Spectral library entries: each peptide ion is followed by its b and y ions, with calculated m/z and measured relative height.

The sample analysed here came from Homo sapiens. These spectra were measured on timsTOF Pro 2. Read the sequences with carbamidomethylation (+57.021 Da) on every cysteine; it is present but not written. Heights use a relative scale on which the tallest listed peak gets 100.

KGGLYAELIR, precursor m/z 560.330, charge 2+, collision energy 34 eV
356.229[46.4%] [b4], 519.293[6.0%] [b5], 530.330[35.1%] [y4], 590.330[27.8%] [b6], 601.367[100.0%] [y5], 719.372[27.1%] [b7], 764.430[30.5%] [y6], 832.456[27.1%] [b8]
877.514[37.7%] [y7], 934.536[37.1%] [y8], 991.557[36.4%] [y9]

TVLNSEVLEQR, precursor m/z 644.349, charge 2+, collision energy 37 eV
303.178[67.5%] [y2], 314.207[49.6%] [b3], 428.250[50.4%] [b4], 432.220[61.8%] [y3], 515.282[49.6%] [b5], 545.304[79.7%] [y4], 644.325[39.0%] [b6], 644.373[100.0%] [y5]
743.393[61.8%] [b7], 773.415[52.8%] [y6], 860.447[79.7%] [y7], 974.490[53.7%] [y8], 985.520[57.7%] [b9], 1087.574[72.4%] [y9], 1186.643[50.4%] [y10]

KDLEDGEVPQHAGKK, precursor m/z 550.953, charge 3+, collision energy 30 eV
332.229[59.4%] [y3], 383.222[75.5%] [y7^2], 403.266[36.4%] [y4], 525.788[77.6%] [y10^2], 540.325[44.8%] [y5], 658.304[44.1%] [b6], 704.365[63.6%] [y13^2], 761.878[51.8%] [y14^2]
765.437[19.6%] [y7], 787.347[42.0%] [b7], 886.415[100.0%] [b8], 1165.596[29.4%] [y11]

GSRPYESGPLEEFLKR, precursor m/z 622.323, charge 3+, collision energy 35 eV
417.691[66.5%] [b8^2], 466.217[35.7%] [b9^2], 516.298[51.8%] [y8^2], 561.278[100.0%] [b5], 563.366[20.3%] [y4], 690.321[36.4%] [b6], 692.409[49.7%] [y5], 821.452[35.7%] [y6]
834.374[7.0%] [b8], 931.427[43.4%] [b9], 934.536[83.2%] [y7], 1031.588[18.2%] [y8], 1088.610[30.1%] [y9]